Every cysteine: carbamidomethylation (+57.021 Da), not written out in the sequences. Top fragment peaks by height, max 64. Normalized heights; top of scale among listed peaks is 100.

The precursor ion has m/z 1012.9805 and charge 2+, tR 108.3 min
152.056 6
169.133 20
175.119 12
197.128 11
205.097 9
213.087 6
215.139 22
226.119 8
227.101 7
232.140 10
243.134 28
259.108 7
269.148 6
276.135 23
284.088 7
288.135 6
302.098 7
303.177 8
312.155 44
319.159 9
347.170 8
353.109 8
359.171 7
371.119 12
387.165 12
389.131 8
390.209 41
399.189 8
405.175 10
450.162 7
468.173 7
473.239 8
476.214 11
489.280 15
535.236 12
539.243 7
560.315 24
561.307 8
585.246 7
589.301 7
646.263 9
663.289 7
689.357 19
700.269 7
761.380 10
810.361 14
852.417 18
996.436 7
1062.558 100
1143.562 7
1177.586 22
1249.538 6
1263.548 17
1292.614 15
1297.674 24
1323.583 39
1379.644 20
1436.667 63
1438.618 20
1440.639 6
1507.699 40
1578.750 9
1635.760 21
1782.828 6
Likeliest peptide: IEFGAAGSDDPLYEAVSAGR (confidence 99%)
Elemental formula: C88H133N23O32; Share of listed intensity explained: 53%; Cleavages seen: 16 of 19; Protein's organism: Ruegeria pomeroyi; Order taken from the database: I1-E2, F3-G4, P11-L12
Fragment assignments: 175.12 = y1 +R; 232.14 = y2 +G; 303.18 = y3 +A; 489.28 = y5 +VS; 560.32 = y6 +A; 689.36 = y7 +E; 852.42 = y8 +Y; 1062.56 = y10 +PL; 1177.59 = y11 +D; 1292.61 = y12 +D; 1379.64 = y13 +S; 1436.67 = y14 +G; 1507.70 = y15 +A; 1578.75 = y16 +A; 1782.83 = y18 +FG; 243.13 = b2 +IE; 589.30 = b6; 1635.76 = b16; 215.14 = a2; 561.31 = a6; 205.10 = internal FG; 213.09 = internal DP; 276.14 = internal FGA; 347.17 = internal FGAA; 405.18 = internal EFGA
Probable co-eluting peptide: EGDSPVDPETWFQTDKDG (2+), giving 302.10 = b3; 319.16 = y3; 389.13 = b4; 535.24 = y5; 663.29 = y6; 810.36 = y7; 996.44 = y8; 1323.58 = y11; 1438.62 = y12

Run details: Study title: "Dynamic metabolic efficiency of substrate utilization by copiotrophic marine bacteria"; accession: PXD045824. Organisms in this study: Alteromonas macleodii and Ruegeria pomeroyi DSS-3. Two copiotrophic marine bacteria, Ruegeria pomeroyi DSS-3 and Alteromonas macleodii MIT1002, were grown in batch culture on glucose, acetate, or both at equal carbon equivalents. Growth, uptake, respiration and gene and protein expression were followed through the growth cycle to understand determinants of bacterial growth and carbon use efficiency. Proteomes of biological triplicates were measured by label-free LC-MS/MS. The enzyme used for digestion was trypsin. Instrument of acquisition: Orbitrap Fusion.